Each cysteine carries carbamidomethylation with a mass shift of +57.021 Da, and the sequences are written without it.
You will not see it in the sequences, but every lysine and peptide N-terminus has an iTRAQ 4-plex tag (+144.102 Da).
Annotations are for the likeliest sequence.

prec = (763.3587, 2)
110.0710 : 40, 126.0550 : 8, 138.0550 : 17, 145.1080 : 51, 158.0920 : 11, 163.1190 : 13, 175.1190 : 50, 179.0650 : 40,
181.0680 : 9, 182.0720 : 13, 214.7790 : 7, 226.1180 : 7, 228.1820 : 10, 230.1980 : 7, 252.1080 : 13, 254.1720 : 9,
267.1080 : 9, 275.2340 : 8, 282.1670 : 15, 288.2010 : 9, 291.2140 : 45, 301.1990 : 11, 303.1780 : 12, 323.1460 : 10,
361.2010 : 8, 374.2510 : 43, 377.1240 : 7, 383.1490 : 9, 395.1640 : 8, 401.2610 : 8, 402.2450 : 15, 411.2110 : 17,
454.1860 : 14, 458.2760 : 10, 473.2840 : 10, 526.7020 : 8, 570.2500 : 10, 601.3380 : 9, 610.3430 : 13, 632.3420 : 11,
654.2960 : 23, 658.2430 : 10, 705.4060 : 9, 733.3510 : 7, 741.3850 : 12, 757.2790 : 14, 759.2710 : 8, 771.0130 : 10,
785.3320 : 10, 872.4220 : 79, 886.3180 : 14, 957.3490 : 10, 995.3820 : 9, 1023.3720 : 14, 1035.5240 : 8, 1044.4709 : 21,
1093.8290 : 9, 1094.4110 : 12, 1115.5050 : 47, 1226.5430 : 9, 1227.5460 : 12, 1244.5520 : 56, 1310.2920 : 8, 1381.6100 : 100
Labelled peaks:
872.4220 → y8
1244.5520 → y12
145.1080 → cleaved tag
175.1190 → y1
1115.5050 → y11
110.0710 → imm. H
654.2960 → b5
1044.4709 → y10
411.2110 → b2
282.1670 → b1
610.3430 → y6
252.1080 → internal GGH
1227.5460 → y12-H2O iso1
741.3850 → y7
158.0920 → y1-NH3
323.1460 → internal GGHA
785.3320 → b6
1226.5430 → y12-H2O
288.2010 → y2
383.1490 → internal MGGH
254.1720 → a1
Ranked matches:
1. HEAGDMMGGHAIR [99%]
Modifications: only the fixed ones; Monoisotopic mass: 1524.7048 Da; Matched intensity: 45%; Protein match: Cathepsin B (Ctsb, P10605); Species: Mus musculus; Order taken from the database: G4-D5, G8-A11

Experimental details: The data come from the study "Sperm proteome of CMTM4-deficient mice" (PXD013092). Sample organism: Mus musculus. Sample details: material: sperm; itraq mix: Cmtm4 knockout and wild type. The protein sample was treated with trypsin for digestion. The spectra were recorded on Q Exactive.